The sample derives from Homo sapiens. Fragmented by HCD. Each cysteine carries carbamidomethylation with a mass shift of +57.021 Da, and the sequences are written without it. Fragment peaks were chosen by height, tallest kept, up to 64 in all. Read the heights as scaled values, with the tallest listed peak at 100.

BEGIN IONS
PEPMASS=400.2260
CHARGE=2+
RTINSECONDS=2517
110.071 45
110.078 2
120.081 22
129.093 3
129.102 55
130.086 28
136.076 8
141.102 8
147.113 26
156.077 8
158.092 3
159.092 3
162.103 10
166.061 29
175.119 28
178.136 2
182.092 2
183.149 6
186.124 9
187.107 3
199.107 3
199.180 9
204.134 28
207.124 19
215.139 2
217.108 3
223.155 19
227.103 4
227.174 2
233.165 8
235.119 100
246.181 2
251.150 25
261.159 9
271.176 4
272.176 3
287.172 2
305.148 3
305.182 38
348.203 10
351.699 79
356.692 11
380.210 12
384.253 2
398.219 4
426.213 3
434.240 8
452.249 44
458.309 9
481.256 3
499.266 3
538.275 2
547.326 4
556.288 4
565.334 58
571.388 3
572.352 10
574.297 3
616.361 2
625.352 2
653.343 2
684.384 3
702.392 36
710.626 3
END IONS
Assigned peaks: 147.113 = y1, 204.134 = y2, 305.182 = y3, 452.249 = y4, 565.334 = y5, 702.392 = y6, 351.699 = y6^2+, 235.119 = b2, 348.203 = b3, 653.343 = b6, 129.102 = y1-H2O, 130.086 = y1-NH3, 186.124 = y2-H2O, 187.107 = y2-NH3, 287.172 = y3-H2O, 434.240 = y4-H2O, 547.326 = y5-H2O, 684.384 = y6-H2O, 217.108 = b2-H2O, 207.124 = a2, 223.155 = int HL-CO, 233.165 = int LF-CO, 251.150 = int HL, 261.159 = int LF, 398.219 = int HLF, 499.266 = int HLFT, 110.071 = immonium H, 120.081 = immonium F
Top hit: PHLFTGK, confident, 99%
Modified residues: none
Chemical formula: C38H58N10O9
Calculated monoisotopic mass: 798.4388 Da
Precursor mass error: -1.7 ppm
Intensity explained: 76%
Backbone bonds with an ion: 6 of 6
Precursor neutral mass: 798.437 Da